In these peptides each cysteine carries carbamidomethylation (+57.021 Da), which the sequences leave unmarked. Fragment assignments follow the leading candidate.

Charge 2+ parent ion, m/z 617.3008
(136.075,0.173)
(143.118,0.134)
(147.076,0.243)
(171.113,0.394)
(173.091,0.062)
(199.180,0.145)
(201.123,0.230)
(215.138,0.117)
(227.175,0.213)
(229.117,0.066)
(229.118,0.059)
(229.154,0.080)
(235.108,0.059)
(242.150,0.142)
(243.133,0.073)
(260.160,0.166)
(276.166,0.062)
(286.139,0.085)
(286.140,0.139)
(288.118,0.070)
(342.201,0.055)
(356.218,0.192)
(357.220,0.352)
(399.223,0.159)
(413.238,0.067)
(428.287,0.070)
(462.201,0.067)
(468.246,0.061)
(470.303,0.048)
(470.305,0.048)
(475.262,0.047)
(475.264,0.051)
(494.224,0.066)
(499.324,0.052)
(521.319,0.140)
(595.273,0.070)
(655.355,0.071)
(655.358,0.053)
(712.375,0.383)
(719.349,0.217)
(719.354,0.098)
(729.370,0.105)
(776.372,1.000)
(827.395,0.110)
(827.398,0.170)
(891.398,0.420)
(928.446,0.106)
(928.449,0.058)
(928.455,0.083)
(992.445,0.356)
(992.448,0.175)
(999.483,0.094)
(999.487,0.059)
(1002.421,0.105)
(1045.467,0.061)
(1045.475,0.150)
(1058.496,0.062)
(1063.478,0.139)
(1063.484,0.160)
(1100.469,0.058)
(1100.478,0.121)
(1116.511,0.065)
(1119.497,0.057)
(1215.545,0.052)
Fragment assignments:
- y_2 +TR, 276.166
- y_4 +AQ, 475.262
- y_6 +PM(ox), 719.349
- y_7 +G, 776.372
- y_8 +D, 891.398
- y_9 +T, 992.445
- y_10 +A, 1063.484
- b_2 +VA, 171.113
- b_3 +A, 242.150
- y_6-CH4SO, 655.355
- y_7-CH4SO, 712.375
- y_8-CH4SO, 827.398
- y_9-CH4SO, 928.449
- y_10-CH4SO, 999.483
- y_10-H2O, 1045.475
- y_11-H2O, 1116.511
- a_2, 143.118
- ATD internal, 288.118
ID: VAATDGPM(ox)AQTR (confidence 0.99)
Modified residues: oxidation on M8 | Elemental formula: C49H84N16O19S | Monoisotopic mass: 1232.5819 Da | Error: +4.1 ppm | Matched intensity: 45% | Protein: Elongation factor Tu (tuf, A0A6N2SEV4) | Measured neutral mass: 1232.587 Da | Termini: one end was not made by the enzyme | Order taken from the database: V1-A2, P7-M8, A9-Q10, T11-R12

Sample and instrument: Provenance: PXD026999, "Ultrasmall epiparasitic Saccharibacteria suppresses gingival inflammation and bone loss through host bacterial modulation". In terms of species, the sample is from Schaalia odontolytica. Sample details: material: cell wall; medium: brain heart infusion (BHI) broth; time: 24 h growth; extract: mutanolysin-released cell wall proteins. Peptides were generated by digestion with trypsin. Mass spectrometer used: Orbitrap Fusion.